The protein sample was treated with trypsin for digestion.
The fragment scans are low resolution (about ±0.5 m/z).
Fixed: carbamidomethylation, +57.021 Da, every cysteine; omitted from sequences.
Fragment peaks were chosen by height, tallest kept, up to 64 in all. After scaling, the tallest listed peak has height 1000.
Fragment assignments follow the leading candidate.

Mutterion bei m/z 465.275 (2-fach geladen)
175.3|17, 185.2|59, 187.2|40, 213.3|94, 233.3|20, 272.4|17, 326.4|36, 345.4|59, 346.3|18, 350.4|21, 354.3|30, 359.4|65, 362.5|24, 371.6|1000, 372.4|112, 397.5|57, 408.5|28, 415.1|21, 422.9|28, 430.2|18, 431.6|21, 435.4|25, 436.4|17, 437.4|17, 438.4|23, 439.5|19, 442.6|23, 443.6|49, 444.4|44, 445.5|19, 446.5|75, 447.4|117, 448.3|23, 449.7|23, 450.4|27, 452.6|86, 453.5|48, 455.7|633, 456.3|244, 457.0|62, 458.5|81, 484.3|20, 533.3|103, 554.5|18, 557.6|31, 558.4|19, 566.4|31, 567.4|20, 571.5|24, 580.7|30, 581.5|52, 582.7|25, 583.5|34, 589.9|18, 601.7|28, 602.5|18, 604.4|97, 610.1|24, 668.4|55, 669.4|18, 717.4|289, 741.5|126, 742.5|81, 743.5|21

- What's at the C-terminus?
  Arginine, symbol R.

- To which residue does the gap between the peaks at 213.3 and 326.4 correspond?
  The two peaks differ by 113.1; this matches leucine or isoleucine (L/I), residue mass 113.1.

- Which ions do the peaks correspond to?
    533.3 y5
  604.4 y6 +A
  717.4 y7 +L
  213.3 b2 +IV
  326.4 b3 +L
  397.5 b4 +A
  484.3 b5 +S
  571.5 b6 +S
  185.2 a2
  456.3 precursor-H2O++

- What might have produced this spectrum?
  #1 IVLASSSPR	firm

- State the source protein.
  N-acetylserotonin O-methyltransferase-like protein (A0A8W8KPS6), residues 5 to 13.

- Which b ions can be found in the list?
  b2, b3, b4, b5 and b6.

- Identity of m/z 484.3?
  The peak at m/z 484.3 is assigned to b5, which represents the first 5 residues (IVLAS), charge 1+.

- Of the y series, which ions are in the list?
  y5, y6 and y7.